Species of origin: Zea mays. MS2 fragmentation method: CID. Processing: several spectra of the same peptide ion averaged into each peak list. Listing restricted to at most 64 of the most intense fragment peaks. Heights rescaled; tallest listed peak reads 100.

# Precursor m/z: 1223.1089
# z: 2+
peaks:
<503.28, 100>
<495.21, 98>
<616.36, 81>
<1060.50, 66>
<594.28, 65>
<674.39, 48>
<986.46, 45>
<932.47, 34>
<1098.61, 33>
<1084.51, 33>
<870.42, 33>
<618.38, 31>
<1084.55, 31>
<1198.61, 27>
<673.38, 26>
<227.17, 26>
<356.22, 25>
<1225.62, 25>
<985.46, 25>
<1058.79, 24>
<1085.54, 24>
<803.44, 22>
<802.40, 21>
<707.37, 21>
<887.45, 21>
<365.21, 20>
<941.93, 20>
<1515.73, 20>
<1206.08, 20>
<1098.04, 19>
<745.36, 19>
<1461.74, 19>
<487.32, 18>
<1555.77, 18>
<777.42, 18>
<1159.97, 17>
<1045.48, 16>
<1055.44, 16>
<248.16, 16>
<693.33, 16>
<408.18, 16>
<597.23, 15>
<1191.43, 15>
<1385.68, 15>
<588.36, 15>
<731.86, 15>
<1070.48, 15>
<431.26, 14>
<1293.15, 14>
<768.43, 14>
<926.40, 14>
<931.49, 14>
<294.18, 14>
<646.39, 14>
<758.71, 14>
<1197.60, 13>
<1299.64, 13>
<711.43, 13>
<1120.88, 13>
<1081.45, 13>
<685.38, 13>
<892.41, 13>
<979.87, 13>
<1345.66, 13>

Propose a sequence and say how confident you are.
1) IIEFLGEEESTLVDYIVSC(cam)TK, probability 0.99

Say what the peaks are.
227.17 b_2, 248.16 y_2, 356.22 b_3, 408.18 y_3, 495.21 y_4, 503.28 b_4, 588.36 a_5, 594.28 y_5, 616.36 b_5, 673.38 b_6, 693.33 y_12^2+, 707.37 y_6, 802.40 b_7, 870.42 y_7, 931.49 b_8, 985.46 y_8, 1045.48 y_18^2+, 1060.50 b_9, 1084.55 y_9, 1085.54 y_9 M+1, 1197.60 y_10, 1385.68 y_12